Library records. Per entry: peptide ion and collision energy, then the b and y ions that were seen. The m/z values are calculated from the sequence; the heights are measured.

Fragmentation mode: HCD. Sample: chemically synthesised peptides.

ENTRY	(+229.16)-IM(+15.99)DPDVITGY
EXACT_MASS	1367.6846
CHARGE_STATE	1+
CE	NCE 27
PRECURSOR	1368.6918
peak_mz    Abund [%]  annotation
================================
343.254    9.0        b1
490.290    8.0        b2
605.317    100.0      b3
764.383    7.0        y7
817.396    40.0       b5
916.465    43.0       b6
1026.445   4.0        y9
1029.549   53.0       b7
1130.596   21.0       b8
1187.618   16.0       b9

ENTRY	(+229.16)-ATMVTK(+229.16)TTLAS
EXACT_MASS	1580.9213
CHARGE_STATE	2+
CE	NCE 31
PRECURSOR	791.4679
peak_mz    Abund [%]  annotation
================================
301.207    18.0       b1
402.255    11.0       b2
533.295    13.0       b3
545.838    17.0       b6++
596.362    18.0       b7++
632.364    14.0       b4
646.886    55.0       b8++
703.428    85.0       b9++
733.412    4.0        b5
738.947    100.0      b10++
849.524    6.0        y6
950.572    12.0       y7
1049.640   6.0        y8
1180.681   5.0        y9
1191.717   1.0        b7
1281.729   11.0       y10

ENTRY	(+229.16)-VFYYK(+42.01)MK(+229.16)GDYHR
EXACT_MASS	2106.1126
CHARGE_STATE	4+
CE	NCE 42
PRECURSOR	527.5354
peak_mz    Abund [%]  annotation
================================
156.593    1.0        y2++
175.119    44.0       y1
238.124    3.0        y3++
312.178    7.0        y2
329.239    70.0       b1
475.241    48.0       y3
476.307    100.0      b2
502.777    29.0       y6++
552.294    2.0        b6++
568.298    51.0       y7++
590.268    3.0        y4
639.370    47.0       b3
647.290    12.0       y5
653.350    26.0       y8++
734.882    7.0        y9++
802.434    11.0       b4
972.539    2.0        b5

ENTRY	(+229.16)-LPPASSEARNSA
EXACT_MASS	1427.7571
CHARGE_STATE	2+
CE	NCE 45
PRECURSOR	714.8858
peak_mz    Abund [%]  annotation
================================
177.087    8.0        y2
291.130    5.0        y3
343.254    100.0      b1
440.307    12.0       b2
447.231    20.0       y4
495.236    3.0        y10++
518.268    60.0       y5
543.762    6.0        y11++
608.397    9.0        b4
647.311    7.0        y6
695.429    6.0        b5
734.343    13.0       y7
782.461    5.0        b6
821.375    32.0       y8
892.412    32.0       y9
989.465    48.0       y10
1086.517   66.0       y11

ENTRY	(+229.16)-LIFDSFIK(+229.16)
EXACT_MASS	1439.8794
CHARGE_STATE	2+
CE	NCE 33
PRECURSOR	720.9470
peak_mz    Abund [%]  annotation
================================
343.254    100.0      b1
376.276    64.0       y1
456.338    58.0       b2
489.360    19.0       y2
603.407    14.0       b3
636.428    9.0        y3
718.434    48.0       b4
723.460    52.0       y4
805.466    6.0        b5
838.487    11.0       y5
952.534    7.0        b6
985.556    19.0       y6
1065.618   7.0        b7
1098.640   14.0       y7

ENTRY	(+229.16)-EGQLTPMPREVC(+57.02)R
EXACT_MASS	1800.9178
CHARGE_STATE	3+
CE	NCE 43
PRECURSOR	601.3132
peak_mz    Abund [%]  annotation
================================
175.119    47.0       y1
335.150    6.0        y2
359.213    18.0       b1
408.711    8.0        y6++
416.234    22.0       b2
434.218    13.0       y3
522.758    10.0       y8++
544.293    100.0      b3
563.261    10.0       y4
573.281    2.0        y9++
620.339    2.0        b9++
629.823    2.0        y10++
657.377    29.0       b4
722.363    7.0        y12++
758.425    13.0       b5
814.410    2.0        b12++
816.414    2.0        y6
986.518    2.0        b7
1044.508   3.0        y8

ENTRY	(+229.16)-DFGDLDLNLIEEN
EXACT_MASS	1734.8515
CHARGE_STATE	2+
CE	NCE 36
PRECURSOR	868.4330
peak_mz    Abund [%]  annotation
================================
133.061    26.0       y1
262.103    5.0        y2
345.197    5.0        b1
391.146    2.0        y3
492.266    4.0        b2
549.287    4.0        b3
617.314    4.0        y5
664.314    37.0       b4
777.398    17.0       b5
892.425    100.0      b6
1005.509   24.0       b7
1119.552   67.0       b8
1232.636   25.0       b9
1345.720   5.0        b10
1474.763   2.0        b11

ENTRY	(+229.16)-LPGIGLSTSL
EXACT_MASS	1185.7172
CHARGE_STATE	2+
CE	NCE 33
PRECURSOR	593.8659
peak_mz    Abund [%]  annotation
================================
132.102    8.0        y1
219.134    38.0       y2
320.182    7.0        y3
343.254    28.0       b1
407.214    3.0        y4
440.307    2.0        b2
497.328    14.0       b3
610.413    36.0       b4
667.434    100.0      b5
780.518    49.0       b6
844.477    3.0        y9
867.550    26.0       b7
968.598    10.0       b8
1055.630   2.0        b9